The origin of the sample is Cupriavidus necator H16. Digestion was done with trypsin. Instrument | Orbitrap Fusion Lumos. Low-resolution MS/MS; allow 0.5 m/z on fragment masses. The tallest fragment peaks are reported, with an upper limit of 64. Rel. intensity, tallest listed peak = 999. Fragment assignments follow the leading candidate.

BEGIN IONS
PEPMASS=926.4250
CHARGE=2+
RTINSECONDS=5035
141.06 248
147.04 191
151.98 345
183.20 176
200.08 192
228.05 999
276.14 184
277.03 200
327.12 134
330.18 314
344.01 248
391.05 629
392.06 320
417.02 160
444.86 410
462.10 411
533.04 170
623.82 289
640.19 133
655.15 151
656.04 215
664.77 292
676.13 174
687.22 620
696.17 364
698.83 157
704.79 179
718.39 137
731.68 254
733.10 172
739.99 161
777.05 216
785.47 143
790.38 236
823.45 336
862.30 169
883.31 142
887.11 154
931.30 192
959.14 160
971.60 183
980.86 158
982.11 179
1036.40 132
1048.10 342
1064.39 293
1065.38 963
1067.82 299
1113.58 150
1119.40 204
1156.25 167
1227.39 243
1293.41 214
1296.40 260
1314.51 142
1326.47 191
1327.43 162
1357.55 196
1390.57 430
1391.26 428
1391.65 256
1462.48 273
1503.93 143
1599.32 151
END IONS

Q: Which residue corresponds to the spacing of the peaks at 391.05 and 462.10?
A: The distance between the peaks is 71.05, which fits the residue mass of alanine (A), 71.04.

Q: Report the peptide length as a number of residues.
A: Length: 17 residues.

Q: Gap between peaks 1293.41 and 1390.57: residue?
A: The gap comes to 97.16. The residue that fits is proline (P), residue mass 97.05.

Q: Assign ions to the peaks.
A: y1 at 147.04, y2 at 276.14, y10 at 1064.39, y12 at 1293.41, y13 at 1390.57, y13(2+) at 696.17, b2 at 228.05, b3 at 391.05, b4 at 462.10, b10 at 1113.58, b6-H2O at 655.15, a2 at 200.08

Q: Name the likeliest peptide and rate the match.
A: NLYAPNDPLDSM(ox)SAAEK
Assignment confidence: very strong

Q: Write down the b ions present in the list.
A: b2, b3, b4 and b10.

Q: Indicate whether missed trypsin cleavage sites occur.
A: No missed cleavages.